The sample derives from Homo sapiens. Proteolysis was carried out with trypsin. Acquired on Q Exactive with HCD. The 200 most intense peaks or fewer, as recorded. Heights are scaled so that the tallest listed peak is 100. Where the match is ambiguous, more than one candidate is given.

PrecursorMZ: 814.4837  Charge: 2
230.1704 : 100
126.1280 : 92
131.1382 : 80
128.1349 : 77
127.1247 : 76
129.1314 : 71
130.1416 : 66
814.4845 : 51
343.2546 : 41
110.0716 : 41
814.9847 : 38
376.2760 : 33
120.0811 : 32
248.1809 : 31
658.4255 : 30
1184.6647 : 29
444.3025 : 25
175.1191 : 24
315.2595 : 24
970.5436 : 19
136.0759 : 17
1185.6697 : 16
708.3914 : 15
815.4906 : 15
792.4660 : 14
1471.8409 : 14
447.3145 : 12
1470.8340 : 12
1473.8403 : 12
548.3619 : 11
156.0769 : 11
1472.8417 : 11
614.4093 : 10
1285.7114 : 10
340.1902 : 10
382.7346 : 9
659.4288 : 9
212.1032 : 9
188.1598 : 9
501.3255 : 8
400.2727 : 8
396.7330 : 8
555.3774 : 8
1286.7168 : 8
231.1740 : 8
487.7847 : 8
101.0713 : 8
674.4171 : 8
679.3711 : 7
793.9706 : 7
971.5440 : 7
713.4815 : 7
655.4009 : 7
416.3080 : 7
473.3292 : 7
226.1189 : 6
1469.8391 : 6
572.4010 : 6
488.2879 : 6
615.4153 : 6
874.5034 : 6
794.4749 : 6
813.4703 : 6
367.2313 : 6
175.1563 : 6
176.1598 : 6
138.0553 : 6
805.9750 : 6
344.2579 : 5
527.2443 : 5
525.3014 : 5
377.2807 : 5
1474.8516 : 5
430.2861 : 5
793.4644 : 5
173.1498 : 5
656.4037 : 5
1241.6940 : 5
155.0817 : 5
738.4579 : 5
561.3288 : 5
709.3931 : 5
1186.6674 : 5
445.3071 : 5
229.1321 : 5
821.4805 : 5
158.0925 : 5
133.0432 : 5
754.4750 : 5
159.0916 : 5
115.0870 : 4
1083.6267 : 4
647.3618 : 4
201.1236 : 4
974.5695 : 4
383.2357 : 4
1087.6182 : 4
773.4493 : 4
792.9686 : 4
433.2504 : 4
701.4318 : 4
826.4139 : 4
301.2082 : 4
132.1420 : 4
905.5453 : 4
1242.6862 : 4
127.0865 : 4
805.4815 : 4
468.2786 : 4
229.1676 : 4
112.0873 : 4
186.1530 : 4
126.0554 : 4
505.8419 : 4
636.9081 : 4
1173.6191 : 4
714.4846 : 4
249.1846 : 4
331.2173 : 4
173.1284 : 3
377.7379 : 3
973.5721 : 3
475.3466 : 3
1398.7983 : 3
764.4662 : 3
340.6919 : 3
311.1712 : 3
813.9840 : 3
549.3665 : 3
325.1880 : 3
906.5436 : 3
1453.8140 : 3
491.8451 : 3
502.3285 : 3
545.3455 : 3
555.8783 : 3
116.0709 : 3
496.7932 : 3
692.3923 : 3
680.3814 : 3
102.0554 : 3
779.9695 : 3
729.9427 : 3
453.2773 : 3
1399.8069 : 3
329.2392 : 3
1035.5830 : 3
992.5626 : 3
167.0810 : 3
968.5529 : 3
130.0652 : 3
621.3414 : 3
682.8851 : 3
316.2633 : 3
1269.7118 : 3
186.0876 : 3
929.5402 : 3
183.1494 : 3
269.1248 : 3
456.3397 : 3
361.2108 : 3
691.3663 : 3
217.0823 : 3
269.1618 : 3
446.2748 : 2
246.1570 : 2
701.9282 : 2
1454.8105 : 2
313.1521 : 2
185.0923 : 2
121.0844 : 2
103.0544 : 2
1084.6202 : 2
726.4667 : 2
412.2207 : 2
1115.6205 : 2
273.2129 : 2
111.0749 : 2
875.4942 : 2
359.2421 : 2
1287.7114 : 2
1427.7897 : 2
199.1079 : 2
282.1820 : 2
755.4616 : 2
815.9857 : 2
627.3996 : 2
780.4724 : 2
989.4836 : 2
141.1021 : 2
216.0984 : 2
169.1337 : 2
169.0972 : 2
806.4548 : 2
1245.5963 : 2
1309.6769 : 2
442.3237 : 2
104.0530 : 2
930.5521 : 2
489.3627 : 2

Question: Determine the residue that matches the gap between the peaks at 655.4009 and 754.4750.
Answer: Gap 99.0741: valine (V), residue mass 99.0684.

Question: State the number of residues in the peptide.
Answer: Peptide length = 13 residues.

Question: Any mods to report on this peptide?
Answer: Yes, it is modified: a TMT 6/10/11-plex tag on the N-terminus.

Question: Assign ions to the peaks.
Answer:
| m/z | ion |
|---|---|
| 230.17 | cleaved tag |
| 126.13 | reporter |
| 131.14 | reporter |
| 128.13 | reporter |
| 127.12 | reporter |
| 129.13 | reporter |
| 130.14 | reporter |
| 814.48 | parent^2 |
| 343.25 | b1 |
| 814.98 | parent^2 M+1 |
| 658.43 | y6 |
| 1184.66 | y11 |
| 444.30 | b2 |
| 175.12 | y1 |
| 315.26 | a1 |
| 970.54 | b7 |
| 1185.67 | y11 M+1 |
| 815.49 | parent^2 M+2 |
| 1285.71 | y12 |
| 659.43 | y6 M+1 |
| 1286.72 | y12 M+1 |
| 231.17 | cleaved tag M+1 |
| 971.54 | b7 M+1 |
| 655.40 | b4 |
| 416.31 | a2 |
| 874.50 | y8 |
| 805.98 | parent-NH3^2 |
| 344.26 | b1 M+1 |
| 527.24 | internal-PNVTD |
| 656.40 | b4 M+1 |
| 1186.67 | y11 M+2 |
| 445.31 | b2 M+1 |
| 229.13 | y2-NH3 |
| 158.09 | y1-NH3 |
| 754.48 | b5 |
| 1083.63 | b8 |
| 1087.62 | y10 |
| 773.45 | y7 |
| 132.14 | reporter M+1 |
| 805.48 | parent-H2O^2 |
| 112.09 | imm R-NH3 |
| 973.57 | y9 |
| 311.17 | internal-PNV |
| 545.35 | y5 |
| 316.26 | a1 M+1 |
| 446.27 | y4 |
| 246.16 | y2 |
| 313.15 | internal-TPN |
| 412.22 | internal-TPNV |
| 359.24 | y3 |
| 1287.71 | y12 M+2 |
| 815.99 | parent^2 M+3 |
| 627.40 | a4 |

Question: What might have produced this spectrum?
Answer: (+229.16)-LTPNVTDIVSIAR
Probability: 0.99
Next best: none found